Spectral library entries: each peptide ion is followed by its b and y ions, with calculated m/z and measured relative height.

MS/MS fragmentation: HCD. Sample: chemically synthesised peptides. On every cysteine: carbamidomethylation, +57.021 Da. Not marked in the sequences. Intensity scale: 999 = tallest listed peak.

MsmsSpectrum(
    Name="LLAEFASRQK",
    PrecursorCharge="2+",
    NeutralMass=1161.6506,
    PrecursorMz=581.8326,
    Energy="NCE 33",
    x=[147.113,227.175,275.171,298.213,368.709,427.255,431.272,433.230,468.749,518.305,525.291,589.342,736.410,865.453,888.494,936.490,1049.574],
    I=[250,410,50,90,100,30,40,90,230,170,180,330,480,390,50,999,140],
    assignment=["y1","b2","y2","b3","y6++","b4","y3","y7++","y8++","y4","y9++","y5","y6","y7","b8","y8","y9"]
)

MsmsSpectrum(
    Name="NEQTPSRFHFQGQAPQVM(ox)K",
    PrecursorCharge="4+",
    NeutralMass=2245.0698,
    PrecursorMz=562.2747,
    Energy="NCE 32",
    x=[147.113,244.093,294.148,309.668,345.186,372.151,393.217,473.199,477.225,519.911,521.275,549.260,575.290,591.967,618.328,622.794,625.649,643.819,668.335,686.823,689.365,700.662,711.350,715.334,717.353,779.363,814.882,874.445,887.446,937.970,1002.504,1097.512],
    I=[100,170,230,709,40,50,260,20,10,10,150,50,10,70,999,40,80,40,60,90,170,40,50,400,10,240,120,170,180,20,40,50],
    assignment=["y1","b2","y2","y5++","y6++","b3","y3","b4","b12+++","b13+++","y4","b9++","y10++","y15+++","y5","b10++","y16+++","y11++","y17+++","b11++","y6","b18+++","y18+++","b12++","y12++","b13++","b14++","y8","y15++","y16++","y9","b9"]
)

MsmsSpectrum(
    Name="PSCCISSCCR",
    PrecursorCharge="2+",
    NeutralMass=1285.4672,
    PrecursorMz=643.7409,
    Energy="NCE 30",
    x=[175.119,185.092,335.150,345.123,471.683,495.180,505.153,551.698,582.212,595.214,618.237,669.244,782.328,942.359,1102.390,1189.422],
    I=[70,200,70,90,50,60,160,240,230,50,90,999,420,420,380,509],
    assignment=["y1","b2","y2","b3","y7++","y3","b4","y8++","y4","y9++","b5","y5","y6","y7","y8","y9"]
)

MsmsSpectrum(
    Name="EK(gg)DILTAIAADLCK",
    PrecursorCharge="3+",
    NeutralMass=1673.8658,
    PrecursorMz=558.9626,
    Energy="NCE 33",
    x=[147.113,307.143,372.188,395.710,407.719,420.228,443.237,487.215,499.779,535.254,600.299,606.292,677.329,713.383,790.413,814.430,861.450,885.468,962.498,998.552],
    I=[30,250,30,30,30,190,20,30,10,190,70,490,999,90,280,90,120,370,70,20],
    assignment=["y1","y2","b2","y7++","b6++","y3","b7++","b3","b8++","y4","b4","y5","y6","b5","y7","b6","y8","b7","y9","b8"]
)

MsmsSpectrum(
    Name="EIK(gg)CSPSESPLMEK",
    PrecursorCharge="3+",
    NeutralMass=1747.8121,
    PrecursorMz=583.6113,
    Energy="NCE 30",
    x=[147.113,243.134,276.155,309.170,352.686,407.196,509.250,520.280,617.333,704.365,753.850,833.407,920.439,1017.492,1104.524],
    I=[440,120,240,230,140,380,699,240,999,809,210,509,719,480,140],
    assignment=["y1","b2","y2","y5++","y6++","y3","y9++","y4","y5","y6","y12++","y7","y8","y9","y10"]
)

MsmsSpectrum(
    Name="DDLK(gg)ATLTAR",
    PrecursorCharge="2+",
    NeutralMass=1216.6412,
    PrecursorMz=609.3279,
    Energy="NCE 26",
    x=[175.119,231.061,246.156,344.145,347.204,437.759,460.288,494.301,551.814,561.336,586.283,632.373,657.320,758.368,871.452,874.510,972.500,987.595,1043.537],
    I=[40,50,60,70,160,280,120,400,70,370,250,999,90,40,50,310,20,20,10],
    assignment=["y1","b2","y2","b3","y3","y7++","y4","y8++","y9++","y5","b4","y6","b5","b6","b7","y7","b8","y8","b9"]
)

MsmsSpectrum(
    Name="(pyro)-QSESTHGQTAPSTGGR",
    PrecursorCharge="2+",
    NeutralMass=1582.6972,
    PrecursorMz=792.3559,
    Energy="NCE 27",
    x=[175.119,199.071,232.140,289.162,328.114,390.210,415.146,470.194,477.242,534.763,574.294,585.286,628.803,645.331,653.253,693.324,710.274,746.379,838.333,874.438,931.459,939.380,1010.417,1068.518,1169.566,1194.502,1295.550,1352.571,1409.593],
    I=[40,10,30,100,50,50,30,20,50,649,999,170,220,350,470,50,190,390,300,190,819,160,350,150,20,20,20,10,20],
    assignment=["y1","b2","y2","y3","b3","y4","b4","b9++","y5","y11++","y6","y12++","y13++","y7","b6","y14++","b7","y8","b8","y9","y10","b9","b10","y11","y12","b12","b13","b14","b15"]
)

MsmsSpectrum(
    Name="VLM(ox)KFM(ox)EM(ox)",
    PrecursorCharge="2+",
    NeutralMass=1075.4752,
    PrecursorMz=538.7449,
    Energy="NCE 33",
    x=[166.053,213.160,295.096,360.195,432.669,442.131,489.211,589.200,717.295,864.330,911.437,977.414],
    I=[507,537,179,119,45,209,343,253,626,999,45,298],
    assignment=["y1","b2","y2","b3","y6++","y3","y7++","y4","y5","y6","b7","y7"]
)

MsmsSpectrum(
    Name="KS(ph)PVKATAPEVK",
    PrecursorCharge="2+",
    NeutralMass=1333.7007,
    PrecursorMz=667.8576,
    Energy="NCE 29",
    x=[147.113,246.181,296.101,472.277,492.222,520.311,545.271,594.805,603.810,620.317,644.361,715.398,843.493,863.439,1039.615,1089.534,1188.602],
    I=[390,549,340,300,110,220,120,110,100,80,120,310,270,290,999,320,80],
    assignment=["y1","y2","b2","y4","b4","y10++","b10++","b11++","y11++","b5","y6","y7","y8","b8","y10","b10","b11"]
)

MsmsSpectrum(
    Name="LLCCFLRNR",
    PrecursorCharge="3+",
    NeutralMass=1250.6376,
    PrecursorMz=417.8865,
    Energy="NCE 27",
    x=[175.119,227.175,353.211,433.227,513.242,569.784],
    I=[20,30,10,70,999,589],
    assignment=["y1","b2","y5++","y6++","y7++","y8++"]
)

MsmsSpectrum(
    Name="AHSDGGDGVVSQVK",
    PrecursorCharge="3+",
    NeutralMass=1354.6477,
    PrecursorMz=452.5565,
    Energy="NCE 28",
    x=[147.113,209.103,246.181,263.106,280.674,296.135,320.620,349.130,374.240,411.162,461.272,468.184,525.205,560.340,640.232,659.409,697.254,716.430,796.322],
    I=[30,90,70,10,120,20,50,60,40,20,470,30,80,999,70,30,689,30,190],
    assignment=["y1","b2","y2","b6++","y5++","b3","b7++","b8++","y3","b4","y4","b5","b6","y5","b7","y6","b8","y7","b9"]
)

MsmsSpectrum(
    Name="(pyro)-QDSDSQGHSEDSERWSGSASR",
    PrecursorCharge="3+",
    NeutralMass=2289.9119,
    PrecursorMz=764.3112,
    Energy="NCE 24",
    x=[175.119,314.098,429.125,453.731,477.242,516.157,561.768,564.274,619.281,683.803,701.237,727.319,795.848,824.359,838.296,888.388,925.328,931.904,1054.371,1058.907,1169.398],
    I=[60,30,120,100,50,170,899,70,210,160,90,949,440,999,260,110,50,60,40,50,230],
    assignment=["y1","b3","b4","y8++","y5","b5","y10++","y6","y11++","y12++","b7","y13++","y14++","y15++","b8","y16++","b9","y17++","b10","b20++","b11"]
)